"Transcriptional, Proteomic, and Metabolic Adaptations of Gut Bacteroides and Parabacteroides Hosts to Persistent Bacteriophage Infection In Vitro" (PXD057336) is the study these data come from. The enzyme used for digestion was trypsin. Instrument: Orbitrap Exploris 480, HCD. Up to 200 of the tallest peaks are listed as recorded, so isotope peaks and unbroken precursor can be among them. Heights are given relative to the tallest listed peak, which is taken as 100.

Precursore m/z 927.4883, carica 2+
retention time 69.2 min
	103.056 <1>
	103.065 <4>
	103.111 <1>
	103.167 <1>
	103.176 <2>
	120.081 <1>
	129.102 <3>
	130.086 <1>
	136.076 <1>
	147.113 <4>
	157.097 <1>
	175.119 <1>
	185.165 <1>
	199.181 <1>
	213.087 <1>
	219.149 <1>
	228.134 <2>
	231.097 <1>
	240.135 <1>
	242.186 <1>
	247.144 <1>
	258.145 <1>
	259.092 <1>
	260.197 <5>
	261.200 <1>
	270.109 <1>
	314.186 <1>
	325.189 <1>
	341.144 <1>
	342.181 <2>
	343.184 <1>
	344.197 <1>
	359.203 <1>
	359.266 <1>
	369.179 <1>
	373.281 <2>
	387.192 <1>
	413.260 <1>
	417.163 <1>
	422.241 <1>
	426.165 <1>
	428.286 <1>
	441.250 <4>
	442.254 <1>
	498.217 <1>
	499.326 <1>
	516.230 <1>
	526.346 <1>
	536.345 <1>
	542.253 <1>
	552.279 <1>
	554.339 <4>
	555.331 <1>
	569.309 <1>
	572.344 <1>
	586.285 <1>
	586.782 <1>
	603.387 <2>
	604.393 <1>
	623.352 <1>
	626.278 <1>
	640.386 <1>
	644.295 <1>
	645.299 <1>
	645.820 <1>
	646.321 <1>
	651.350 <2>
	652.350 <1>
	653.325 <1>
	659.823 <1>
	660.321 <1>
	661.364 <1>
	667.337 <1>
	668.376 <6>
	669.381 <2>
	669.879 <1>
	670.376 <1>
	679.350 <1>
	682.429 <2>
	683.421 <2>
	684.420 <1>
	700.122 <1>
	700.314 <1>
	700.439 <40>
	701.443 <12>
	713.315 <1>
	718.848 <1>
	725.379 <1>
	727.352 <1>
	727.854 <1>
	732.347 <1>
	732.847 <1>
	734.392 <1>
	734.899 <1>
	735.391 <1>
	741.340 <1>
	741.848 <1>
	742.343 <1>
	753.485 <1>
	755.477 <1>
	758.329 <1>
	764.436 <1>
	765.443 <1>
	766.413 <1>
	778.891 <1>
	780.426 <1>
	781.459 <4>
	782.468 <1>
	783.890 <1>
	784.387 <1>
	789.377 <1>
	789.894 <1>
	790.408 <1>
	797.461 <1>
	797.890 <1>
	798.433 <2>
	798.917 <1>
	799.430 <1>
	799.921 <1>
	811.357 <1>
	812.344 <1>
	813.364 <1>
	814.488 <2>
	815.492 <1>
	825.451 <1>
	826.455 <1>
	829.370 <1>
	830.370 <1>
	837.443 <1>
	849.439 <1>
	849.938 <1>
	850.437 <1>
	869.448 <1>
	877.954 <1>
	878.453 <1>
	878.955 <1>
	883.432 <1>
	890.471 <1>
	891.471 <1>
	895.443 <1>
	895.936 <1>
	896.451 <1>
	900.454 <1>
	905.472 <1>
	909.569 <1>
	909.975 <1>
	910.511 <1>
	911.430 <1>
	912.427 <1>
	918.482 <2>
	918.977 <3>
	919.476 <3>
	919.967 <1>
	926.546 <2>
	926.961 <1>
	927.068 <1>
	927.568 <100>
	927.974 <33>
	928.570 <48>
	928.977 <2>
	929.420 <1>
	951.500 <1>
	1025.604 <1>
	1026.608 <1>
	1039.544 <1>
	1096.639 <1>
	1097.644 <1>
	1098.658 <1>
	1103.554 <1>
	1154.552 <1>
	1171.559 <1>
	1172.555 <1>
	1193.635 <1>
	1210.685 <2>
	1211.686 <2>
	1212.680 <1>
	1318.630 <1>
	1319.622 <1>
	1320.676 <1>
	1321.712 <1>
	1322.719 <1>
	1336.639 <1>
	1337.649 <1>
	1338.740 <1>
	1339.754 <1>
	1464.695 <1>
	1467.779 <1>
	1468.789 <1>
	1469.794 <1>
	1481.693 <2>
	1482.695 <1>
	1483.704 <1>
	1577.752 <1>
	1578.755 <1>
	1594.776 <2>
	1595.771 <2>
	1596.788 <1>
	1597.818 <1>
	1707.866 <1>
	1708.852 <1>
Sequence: VGTEEQNAVKDFYIIK
Confidence: 0.99
Modified residues: none; Calculated monoisotopic mass: 1852.9571 Da; Error: +2.7 ppm; Neutral mass: 1852.962 Da; Residues the ladder does not order: V9-K10
Ion assignments: imm F 120.081; a2 129.102; y1-NH3 130.086; imm Y 136.076; y1 147.113; b2 157.097; b3-H2O 240.135; y2-H2O 242.186; b3 258.145; y2 260.197; y2+i 261.200; b4-H2O 369.179; y3 373.281; b4 387.192; int(GTEE) 417.163; int(DFY) 426.165; b5-H2O 498.217; b5 516.230; y4 536.345; b11²⁺ 586.285; b11²⁺+i 586.782; b6-H2O 626.278; b6 644.295; b6+i 645.299; b12²⁺ 659.823; b12²⁺+i 660.321; y11-NH3²⁺ 661.364; y5 683.421; y5+i 684.420; b13-H2O²⁺ 732.347; b13-H2O²⁺+i 732.847; y12²⁺ 734.392; y12²⁺+i 734.899; b7 758.329; y6-H2O 780.426; b14-NH3²⁺ 789.377; y13-NH3²⁺ 790.408; b14²⁺ 797.890; y6 798.433; y13²⁺ 798.917; y6+i 799.430; b8-H2O 811.357; b8-NH3 812.344; b8 829.370; b8+i 830.370; y14²⁺ 849.439; y14²⁺+i 849.938; y14²⁺+2i 850.437; y15-NH3²⁺ 869.448; y15²⁺ 877.954; y15²⁺+i 878.453; y15²⁺+2i 878.955; p-H2O²⁺ 918.482; p-NH3²⁺ 918.977; p-NH3²⁺+i 919.476; y8 1025.604; y8+i 1026.608; y9 1096.639; y9+i 1097.644; b11 1171.559; b11+i 1172.555; y10 1210.685; y10+i 1211.686; y10+2i 1212.680; b12 1318.630; y11-NH3 1321.712; y11-NH3+i 1322.719; y11 1338.740; y11+i 1339.754; y12 1467.779; y12+i 1468.789; y12+2i 1469.794; b13 1481.693; b13+i 1482.695; b13+2i 1483.704; b14-NH3 1577.752; b14-NH3+i 1578.755; b14 1594.776; b14+i 1595.771; b15 1707.866